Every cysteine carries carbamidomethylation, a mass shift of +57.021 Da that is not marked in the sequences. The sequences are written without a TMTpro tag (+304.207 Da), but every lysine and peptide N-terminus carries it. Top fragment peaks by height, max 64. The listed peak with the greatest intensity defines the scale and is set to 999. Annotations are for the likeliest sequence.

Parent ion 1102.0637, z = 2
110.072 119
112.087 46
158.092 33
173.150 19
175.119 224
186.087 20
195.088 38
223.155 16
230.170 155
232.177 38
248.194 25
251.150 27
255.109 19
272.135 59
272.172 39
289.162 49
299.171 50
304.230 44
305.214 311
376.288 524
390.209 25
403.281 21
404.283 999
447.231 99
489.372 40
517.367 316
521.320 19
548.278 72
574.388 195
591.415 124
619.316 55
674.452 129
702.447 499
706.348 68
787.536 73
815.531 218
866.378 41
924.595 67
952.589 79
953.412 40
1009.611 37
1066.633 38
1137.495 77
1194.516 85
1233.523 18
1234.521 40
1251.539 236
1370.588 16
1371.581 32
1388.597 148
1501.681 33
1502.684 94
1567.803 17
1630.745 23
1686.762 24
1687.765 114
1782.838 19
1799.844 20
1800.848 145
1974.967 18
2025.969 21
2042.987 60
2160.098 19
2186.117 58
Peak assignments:
  175.12 y_1+ +R
  289.16 y_2+ +N
  390.21 y_3+ +T
  447.23 y_4+ +G
  548.28 y_5+ +T
  619.32 y_6+ +A
  706.35 y_7+ +S
  866.38 y_8+ +C
  953.41 y_9+ +S
  1137.50 y_11+ +PS
  1194.52 y_12+ +G
  1251.54 y_13+ +G
  1388.60 y_14+ +H
  1501.68 y_15+ +L
  1686.76 y_17+ +GQ
  1799.84 y_18+ +L
  404.28 b_1+ +V
  517.37 b_2+ +L
  574.39 b_3+ +G
  702.45 b_4+ +Q
  815.53 b_5+ +L
  952.59 b_6+ +H
  1009.61 b_7+ +G
  1066.63 b_8+ +G
  158.09 y_1-NH3+
  272.14 y_2-NH3+
  1233.52 y_13-H2O+
  1234.52 y_13-NH3+
  1370.59 y_14-H2O+
  1371.58 y_14-NH3+
  376.29 a_1+
  489.37 a_2+
  674.45 a_4+
  787.54 a_5+
  924.60 a_6+
  186.09 int(GQ)
  195.09 int(HG)
  223.16 int(LH-CO)
  251.15 int(LH)
  299.17 int(LGQ)
  110.07 imm(H)
  112.09 imm(R-NH3)
  305.21 tag ion
Top candidate: VLGQLHGGPSSCSATGTNR
Posterior probability: 0.99
Mods: only the fixed ones; Molecular formula: C84[13C]7H152N28[15N]2O31S; Monoisotopic mass: 2202.1136 Da; Error: -0.3 ppm; Bond coverage: 17 of 18; Measured neutral mass: 2202.113 Da

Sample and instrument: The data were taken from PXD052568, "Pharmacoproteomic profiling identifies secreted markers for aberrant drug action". Organism of origin: Homo sapiens. Conditions of this sample: strain: HepaRG. Digestion enzyme: trypsin.